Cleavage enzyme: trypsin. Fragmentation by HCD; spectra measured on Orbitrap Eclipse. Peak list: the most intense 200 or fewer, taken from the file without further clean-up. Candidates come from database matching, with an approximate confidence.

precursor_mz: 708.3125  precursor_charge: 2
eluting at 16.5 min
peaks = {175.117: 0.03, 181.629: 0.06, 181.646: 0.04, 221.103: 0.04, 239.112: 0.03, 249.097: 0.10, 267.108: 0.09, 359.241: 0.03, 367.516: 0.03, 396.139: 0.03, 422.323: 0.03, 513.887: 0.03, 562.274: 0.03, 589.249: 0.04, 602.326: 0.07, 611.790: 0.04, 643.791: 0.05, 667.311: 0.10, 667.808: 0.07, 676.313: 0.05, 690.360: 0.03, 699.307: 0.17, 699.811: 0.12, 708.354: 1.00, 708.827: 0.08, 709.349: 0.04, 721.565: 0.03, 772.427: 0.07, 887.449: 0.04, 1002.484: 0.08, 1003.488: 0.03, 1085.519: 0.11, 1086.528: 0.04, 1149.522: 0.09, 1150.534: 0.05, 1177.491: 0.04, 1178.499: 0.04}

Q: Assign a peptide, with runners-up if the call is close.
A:
1) EHM(+15.99)DDGINEAIR	very high

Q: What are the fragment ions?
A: 175.12 -> y1, 239.11 -> a2, 249.10 -> b2-H2O, 267.11 -> b2, 359.24 -> y3, 396.14 -> b3-H2O, 602.33 -> y5, 611.79 -> y11-CH4SO(2+), 643.79 -> y11(2+), 676.31 -> precursor-CH4SO(2+), 699.31 -> precursor-H2O(2+), 699.81 -> precursor-H2O(2+) 13C, 772.43 -> y7, 887.45 -> y8, 1002.48 -> y9, 1003.49 -> y9 13C, 1085.52 -> y10-CH4SO, 1086.53 -> y10-CH4SO 13C, 1149.52 -> y10, 1150.53 -> y10 13C

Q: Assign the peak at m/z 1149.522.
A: The peak at m/z 1149.522 comes from y10, that is, the last 10 residues (MDDGINEAIR), charge 1+.

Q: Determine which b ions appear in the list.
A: b2.